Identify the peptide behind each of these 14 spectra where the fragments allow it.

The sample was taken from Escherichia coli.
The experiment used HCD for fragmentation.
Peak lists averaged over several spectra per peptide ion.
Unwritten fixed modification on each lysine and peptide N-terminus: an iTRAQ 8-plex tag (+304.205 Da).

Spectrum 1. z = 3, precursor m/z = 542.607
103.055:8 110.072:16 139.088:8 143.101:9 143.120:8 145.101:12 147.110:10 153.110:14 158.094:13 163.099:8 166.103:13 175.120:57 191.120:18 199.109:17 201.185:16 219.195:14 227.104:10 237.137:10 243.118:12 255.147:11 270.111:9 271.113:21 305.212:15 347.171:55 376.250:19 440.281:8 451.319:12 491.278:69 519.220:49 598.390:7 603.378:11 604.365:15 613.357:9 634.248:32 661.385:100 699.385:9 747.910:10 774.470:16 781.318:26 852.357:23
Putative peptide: ADLGIAFDGDGDR
Est. probability: 99%
Elemental formula: C62[13C]7H108N19[15N]O25 | Organism: Escherichia coli
Explained peaks:
m/z 175.120: y1
m/z 347.171: y3
m/z 519.220: y5
m/z 634.248: y6
m/z 781.318: y7
m/z 852.357: y8
m/z 376.250: b1
m/z 491.278: b2
m/z 604.365: b3
m/z 661.385: b4
m/z 774.470: b5
m/z 158.094: y1-NH3
m/z 305.212: whole tag

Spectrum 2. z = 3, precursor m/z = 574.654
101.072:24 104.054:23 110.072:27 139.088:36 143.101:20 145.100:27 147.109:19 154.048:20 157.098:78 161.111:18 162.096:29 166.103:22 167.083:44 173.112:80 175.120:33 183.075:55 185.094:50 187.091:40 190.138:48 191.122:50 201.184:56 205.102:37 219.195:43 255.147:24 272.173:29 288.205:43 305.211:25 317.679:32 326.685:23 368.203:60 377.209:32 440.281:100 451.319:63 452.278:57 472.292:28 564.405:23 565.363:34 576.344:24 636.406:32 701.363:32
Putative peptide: FIAATNVNDTVPR
Est. probability: 99%
Elemental formula: C69[13C]7H124N21[15N]O23 | Organism: Escherichia coli
Explained peaks:
m/z 175.120: y1
m/z 272.173: y2
m/z 472.292: y4
m/z 701.363: y6
m/z 452.278: b1
m/z 565.363: b2
m/z 636.406: b3
m/z 255.147: y2-NH3
m/z 305.211: whole tag

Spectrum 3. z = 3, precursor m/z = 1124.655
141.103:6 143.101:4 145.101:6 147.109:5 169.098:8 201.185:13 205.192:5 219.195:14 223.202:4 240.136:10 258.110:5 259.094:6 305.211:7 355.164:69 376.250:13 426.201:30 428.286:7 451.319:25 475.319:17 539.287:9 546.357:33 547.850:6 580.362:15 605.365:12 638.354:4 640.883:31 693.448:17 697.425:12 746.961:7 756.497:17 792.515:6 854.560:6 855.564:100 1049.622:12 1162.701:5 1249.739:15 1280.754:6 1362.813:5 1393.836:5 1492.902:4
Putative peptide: AVAPLVPAADALVLDSTTLSIEQVIEK
Est. probability: 99%
Elemental formula: C138[13C]14H259N35[15N]2O47 | Organism: Escherichia coli
Explained peaks:
m/z 451.319: y1
m/z 580.362: y2
m/z 693.448: y3
m/z 792.515: y4
m/z 1049.622: y6
m/z 1162.701: y7
m/z 1249.739: y8
m/z 1362.813: y9
m/z 376.250: b1
m/z 475.319: b2
m/z 546.357: b3
m/z 756.497: b5
m/z 855.564: b6
m/z 1280.754: b11
m/z 1393.836: b12
m/z 1492.902: b13
m/z 141.103: internal AP-CO
m/z 169.098: internal AP
m/z 240.136: internal PAA
m/z 258.110: internal EQ
m/z 355.164: internal PAAD
m/z 426.201: internal PAADA
m/z 539.287: internal PAADAL
m/z 305.211: whole tag

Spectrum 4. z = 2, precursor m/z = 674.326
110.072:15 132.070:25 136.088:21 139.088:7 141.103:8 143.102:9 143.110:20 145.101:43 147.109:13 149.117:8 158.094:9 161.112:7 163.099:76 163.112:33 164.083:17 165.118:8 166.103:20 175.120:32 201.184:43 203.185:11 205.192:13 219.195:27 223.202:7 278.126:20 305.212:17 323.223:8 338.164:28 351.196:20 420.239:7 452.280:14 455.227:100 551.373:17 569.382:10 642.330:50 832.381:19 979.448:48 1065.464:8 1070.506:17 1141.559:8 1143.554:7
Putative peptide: FGNM[Oxidation]SGQMR
Est. probability: 50%
Could also be: FGNMSGQM[Oxidation]R [40%]
Organism: Escherichia coli
Explained peaks, assuming the first:
m/z 175.120: y1
m/z 452.280: b1
m/z 158.094: y1-NH3
m/z 832.381: y8-CH4SO
m/z 642.330: p-CH4SO^2
m/z 305.212: whole tag

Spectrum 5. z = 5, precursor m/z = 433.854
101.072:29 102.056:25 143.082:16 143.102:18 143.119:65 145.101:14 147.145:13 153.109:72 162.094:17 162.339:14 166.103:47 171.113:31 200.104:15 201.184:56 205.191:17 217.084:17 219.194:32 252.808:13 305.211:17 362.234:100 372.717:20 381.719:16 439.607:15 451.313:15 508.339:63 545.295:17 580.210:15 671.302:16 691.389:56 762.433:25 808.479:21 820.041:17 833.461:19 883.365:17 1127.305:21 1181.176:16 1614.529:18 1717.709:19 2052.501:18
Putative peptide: GLTDAAQQVVAAVEGK
Est. probability: 90%
Elemental formula: C80[13C]14H161N25[15N]2O30 | Organism: Escherichia coli
Explained peaks:
m/z 451.313: y1
m/z 508.339: y2
m/z 362.234: b1
m/z 691.389: b4
m/z 762.433: b5
m/z 833.461: b6
m/z 101.072: Imm-Q
m/z 102.056: Imm-E
m/z 305.211: whole tag

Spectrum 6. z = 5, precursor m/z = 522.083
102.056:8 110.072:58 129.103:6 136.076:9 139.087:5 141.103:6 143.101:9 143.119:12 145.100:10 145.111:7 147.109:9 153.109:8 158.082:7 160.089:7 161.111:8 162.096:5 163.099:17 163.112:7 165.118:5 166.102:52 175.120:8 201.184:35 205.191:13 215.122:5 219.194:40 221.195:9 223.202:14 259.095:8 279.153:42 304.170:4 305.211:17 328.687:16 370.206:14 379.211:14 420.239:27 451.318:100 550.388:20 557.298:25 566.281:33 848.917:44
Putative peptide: DHVTLGEMHSGLDFAAAVK
Est. probability: 90%
Elemental formula: C101[13C]14H184N30[15N]2O34S | Organism: Escherichia coli
Explained peaks:
m/z 451.318: y1
m/z 550.388: y2
m/z 420.239: b1
m/z 557.298: b2
m/z 279.153: b2^2
m/z 328.687: b3^2
m/z 379.211: b4^2
m/z 848.917: b13^2
m/z 566.281: b13^3
m/z 370.206: b4-H2O^2
m/z 102.056: Imm-E
m/z 110.072: Imm-H
m/z 305.211: whole tag

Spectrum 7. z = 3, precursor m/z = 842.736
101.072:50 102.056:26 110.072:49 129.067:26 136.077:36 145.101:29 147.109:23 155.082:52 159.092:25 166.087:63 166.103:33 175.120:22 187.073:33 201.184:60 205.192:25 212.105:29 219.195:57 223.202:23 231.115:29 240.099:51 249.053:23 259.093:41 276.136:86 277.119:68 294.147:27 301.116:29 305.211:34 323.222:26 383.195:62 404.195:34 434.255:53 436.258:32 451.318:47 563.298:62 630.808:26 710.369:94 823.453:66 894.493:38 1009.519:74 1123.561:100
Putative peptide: EEFLADNPGIDAEDANVQQF
Est. probability: 90%
Elemental formula: C103[13C]7H164N27[15N]O40 | Organism: Escherichia coli
Explained peaks:
m/z 166.087: y1
m/z 294.147: y2
m/z 434.255: b1
m/z 563.298: b2
m/z 710.369: b3
m/z 823.453: b4
m/z 894.493: b5
m/z 1009.519: b6
m/z 1123.561: b7
m/z 276.136: y2-H2O
m/z 277.119: y2-NH3
m/z 404.195: y3-H2O
m/z 301.116: internal ADN
m/z 383.195: internal PGID
m/z 101.072: Imm-Q
m/z 102.056: Imm-E
m/z 305.211: whole tag

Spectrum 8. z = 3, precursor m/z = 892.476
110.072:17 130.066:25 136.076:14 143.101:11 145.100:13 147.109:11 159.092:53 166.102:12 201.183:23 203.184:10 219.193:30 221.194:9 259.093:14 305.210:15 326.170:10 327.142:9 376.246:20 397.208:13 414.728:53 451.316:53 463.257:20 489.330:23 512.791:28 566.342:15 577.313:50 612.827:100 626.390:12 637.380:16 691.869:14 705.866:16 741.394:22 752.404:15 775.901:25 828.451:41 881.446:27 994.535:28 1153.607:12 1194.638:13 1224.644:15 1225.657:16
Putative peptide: ALHSDPVEAWASIIEDADK
Est. probability: 99%
Elemental formula: C105[13C]14H187N29[15N]2O38 | Organism: Escherichia coli
Explained peaks:
m/z 451.316: y1
m/z 566.342: y2
m/z 637.380: y3
m/z 752.404: y4
m/z 881.446: y5
m/z 994.535: y6
m/z 1194.638: y8
m/z 376.246: b1
m/z 489.330: b2
m/z 626.390: b3
m/z 828.451: b5
m/z 414.728: b5^2
m/z 463.257: b6^2
m/z 512.791: b7^2
m/z 1153.607: b8
m/z 577.313: b8^2
m/z 1224.644: b9
m/z 612.827: b9^2
m/z 705.866: b10^2
m/z 741.394: b11^2
m/z 775.901: b12-H2O^2
m/z 326.170: internal PVE
m/z 397.208: internal PVEA
m/z 110.072: Imm-H
m/z 159.092: Imm-W
m/z 305.210: whole tag
m/z 1225.657: b9+i

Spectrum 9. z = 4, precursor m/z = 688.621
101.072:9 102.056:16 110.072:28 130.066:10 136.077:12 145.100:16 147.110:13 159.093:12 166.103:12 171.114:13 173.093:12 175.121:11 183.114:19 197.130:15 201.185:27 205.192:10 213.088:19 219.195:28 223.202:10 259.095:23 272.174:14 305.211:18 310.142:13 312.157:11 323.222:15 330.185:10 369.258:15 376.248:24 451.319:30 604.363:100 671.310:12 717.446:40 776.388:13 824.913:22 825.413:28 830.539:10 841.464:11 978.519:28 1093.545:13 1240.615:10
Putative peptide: ALDILTATPPDVFN[Deamidated]HNLENVPR
Est. probability: 98%
Elemental formula: C116[13C]7H195N32[15N]O38 | Organism: Escherichia coli
Explained peaks:
m/z 175.121: y1
m/z 272.174: y2
m/z 841.464: y7
m/z 978.519: y8
m/z 1093.545: y9
m/z 1240.615: y10
m/z 776.388: y13^2
m/z 824.913: y14^2
m/z 376.248: b1
m/z 604.363: b3
m/z 717.446: b4
m/z 830.539: b5
m/z 145.100: internal TA-CO
m/z 173.093: internal TA
m/z 197.130: internal VP
m/z 213.088: internal PD
m/z 310.142: internal PPD
m/z 312.157: internal PDV
m/z 671.310: internal PPDVFN[Deamidated]
m/z 102.056: Imm-E
m/z 110.072: Imm-H
m/z 305.211: whole tag
m/z 825.413: y14^2+i

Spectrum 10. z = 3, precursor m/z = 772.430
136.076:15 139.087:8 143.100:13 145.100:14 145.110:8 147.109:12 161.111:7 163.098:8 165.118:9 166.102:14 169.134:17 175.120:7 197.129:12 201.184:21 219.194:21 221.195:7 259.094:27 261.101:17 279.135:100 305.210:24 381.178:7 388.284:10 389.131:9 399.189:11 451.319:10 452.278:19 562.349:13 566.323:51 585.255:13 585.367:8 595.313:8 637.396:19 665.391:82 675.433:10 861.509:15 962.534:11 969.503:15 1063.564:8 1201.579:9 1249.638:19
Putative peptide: FNVPVSDADIEKLPY
Est. probability: 99%
Elemental formula: C93[13C]14H167N23[15N]2O31 | Organism: Escherichia coli
Explained peaks:
m/z 279.135: y2
m/z 452.278: b1
m/z 566.323: b2
m/z 665.391: b3
m/z 861.509: b5
m/z 1063.564: b7
m/z 1249.638: b9
m/z 962.534: b12^2
m/z 637.396: a3
m/z 169.134: internal VP-CO
m/z 197.129: internal VP
m/z 389.131: internal SDAD
m/z 399.189: internal PVSD
m/z 562.349: internal EK
m/z 585.255: internal PVSDAD
m/z 675.433: internal IEK
m/z 136.076: Imm-Y
m/z 305.210: whole tag

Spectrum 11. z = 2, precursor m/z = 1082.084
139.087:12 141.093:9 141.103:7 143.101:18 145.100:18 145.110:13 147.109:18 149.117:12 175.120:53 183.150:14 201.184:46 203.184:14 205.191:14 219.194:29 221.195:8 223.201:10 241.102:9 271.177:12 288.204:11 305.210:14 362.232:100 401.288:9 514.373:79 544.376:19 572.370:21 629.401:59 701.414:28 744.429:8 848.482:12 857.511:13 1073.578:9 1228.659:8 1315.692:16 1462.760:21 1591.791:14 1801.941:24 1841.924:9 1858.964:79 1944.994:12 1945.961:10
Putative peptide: GPIEFSNQELDDLIIR
Est. probability: 99%
Elemental formula: C89[13C]7H155N24[15N]O31 | Organism: Escherichia coli
Explained peaks:
m/z 175.120: y1
m/z 288.204: y2
m/z 401.288: y3
m/z 514.373: y4
m/z 629.401: y5
m/z 744.429: y6
m/z 857.511: y7
m/z 1228.659: y10
m/z 1315.692: y11
m/z 1462.760: y12
m/z 1591.791: y13
m/z 1801.941: y15
m/z 362.232: b1
m/z 572.370: b3
m/z 701.414: b4
m/z 848.482: b5
m/z 271.177: y2-NH3
m/z 544.376: a3
m/z 1073.578: p-NH3^2
m/z 305.210: whole tag

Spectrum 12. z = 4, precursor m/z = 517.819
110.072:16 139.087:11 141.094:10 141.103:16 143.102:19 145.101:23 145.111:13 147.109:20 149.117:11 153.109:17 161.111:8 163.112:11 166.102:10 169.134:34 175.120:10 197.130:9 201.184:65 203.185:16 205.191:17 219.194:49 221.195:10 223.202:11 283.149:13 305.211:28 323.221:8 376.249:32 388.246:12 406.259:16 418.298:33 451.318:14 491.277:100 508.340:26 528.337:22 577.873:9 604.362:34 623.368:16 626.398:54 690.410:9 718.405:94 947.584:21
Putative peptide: ADLNVPVKDGK
Est. probability: 99%
Elemental formula: C71[13C]21H158N23[15N]3O26 | Organism: Escherichia coli
Explained peaks:
m/z 451.318: y1
m/z 508.340: y2
m/z 623.368: y3
m/z 528.337: y4^2
m/z 577.873: y5^2
m/z 626.398: y6^2
m/z 376.249: b1
m/z 491.277: b2
m/z 604.362: b3
m/z 718.405: b4
m/z 690.410: a4
m/z 169.134: internal VP-CO
m/z 197.130: internal VP
m/z 305.211: whole tag

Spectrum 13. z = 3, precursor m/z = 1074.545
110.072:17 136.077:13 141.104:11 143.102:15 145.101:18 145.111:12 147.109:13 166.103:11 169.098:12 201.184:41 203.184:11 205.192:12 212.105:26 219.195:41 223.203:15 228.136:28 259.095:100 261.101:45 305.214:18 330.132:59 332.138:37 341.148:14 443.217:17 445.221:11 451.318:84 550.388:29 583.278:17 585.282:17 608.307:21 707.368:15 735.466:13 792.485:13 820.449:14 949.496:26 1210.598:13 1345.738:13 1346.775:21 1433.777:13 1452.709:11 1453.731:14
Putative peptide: GMDVLEFGGIEPN[Deamidated]PAYETLM[Oxidation]N[Deamidated]AVK
Est. probability: 90%
Elemental formula: C129[13C]14H225N31[15N]2O46S2 | Organism: Escherichia coli
Explained peaks:
m/z 451.318: y1
m/z 550.388: y2
m/z 608.307: b3
m/z 707.368: b4
m/z 820.449: b5
m/z 949.496: b6
m/z 1210.598: b9
m/z 1452.709: b11
m/z 228.136: internal GGI
m/z 136.077: Imm-Y
m/z 305.214: whole tag
m/z 1453.731: b11+i

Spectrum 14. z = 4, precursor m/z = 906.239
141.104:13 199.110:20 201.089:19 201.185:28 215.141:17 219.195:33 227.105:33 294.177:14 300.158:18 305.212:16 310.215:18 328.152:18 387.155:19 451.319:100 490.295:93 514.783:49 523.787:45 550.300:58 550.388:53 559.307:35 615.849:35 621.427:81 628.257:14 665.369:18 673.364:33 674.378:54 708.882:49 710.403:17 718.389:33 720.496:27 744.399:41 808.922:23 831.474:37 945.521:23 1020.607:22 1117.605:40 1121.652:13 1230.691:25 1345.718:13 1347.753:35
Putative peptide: GQPMLNTAIDAAEM[Oxidation]ILTLAPETN[Deamidated]GQVAVK
Est. probability: 99%
Elemental formula: C143[13C]14H265N39[15N]2O51S2 | Organism: Escherichia coli
Explained peaks:
m/z 451.319: y1
m/z 550.388: y2
m/z 621.427: y3
m/z 720.496: y4
m/z 1020.607: y7
m/z 1121.652: y8
m/z 1347.753: y10
m/z 674.378: y10^2
m/z 490.295: b2
m/z 718.389: b4
m/z 831.474: b5
m/z 945.521: b6
m/z 1117.605: b8
m/z 1230.691: b9
m/z 1345.718: b10
m/z 665.369: y10-H2O^2
m/z 199.110: internal PE-CO
m/z 201.089: internal AE
m/z 215.141: internal LT
m/z 227.105: internal PE
m/z 300.158: internal AID
m/z 328.152: internal PET
m/z 387.155: internal DAAE
m/z 628.257: internal PETN[Deamidated]GQ
m/z 305.212: whole tag